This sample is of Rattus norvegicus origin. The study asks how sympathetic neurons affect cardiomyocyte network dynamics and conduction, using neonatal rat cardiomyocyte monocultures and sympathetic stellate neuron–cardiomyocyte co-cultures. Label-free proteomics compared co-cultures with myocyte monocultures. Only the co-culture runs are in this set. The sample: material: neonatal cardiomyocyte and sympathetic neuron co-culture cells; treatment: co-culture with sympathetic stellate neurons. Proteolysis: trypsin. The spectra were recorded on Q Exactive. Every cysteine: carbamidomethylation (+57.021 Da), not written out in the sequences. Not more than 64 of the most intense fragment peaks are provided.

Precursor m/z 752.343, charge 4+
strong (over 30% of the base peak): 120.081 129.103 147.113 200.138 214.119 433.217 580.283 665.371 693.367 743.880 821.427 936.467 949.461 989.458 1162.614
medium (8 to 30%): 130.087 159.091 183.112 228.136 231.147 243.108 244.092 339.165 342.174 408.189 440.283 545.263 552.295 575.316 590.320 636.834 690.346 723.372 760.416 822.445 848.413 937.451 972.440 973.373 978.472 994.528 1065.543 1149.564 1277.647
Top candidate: RFEFIQDESGTGDKEFMGNQDNNSLK
Match confidence: 0.90
Modifications: none | Chemical formula: C127H192N36O47S | Calculated monoisotopic mass: 3005.3461 Da
Ions assigned: 120.081 Imm-F | 129.103 y1-H2O | 130.087 y1-NH3 | 147.113 y1 | 433.217 b3 | 575.316 y5 | 580.283 b4 | 665.371 a5 | 690.346 y6 | 693.367 b5 | 821.427 b6 | 936.467 b7 | 972.440 y9-NH3 | 989.458 y9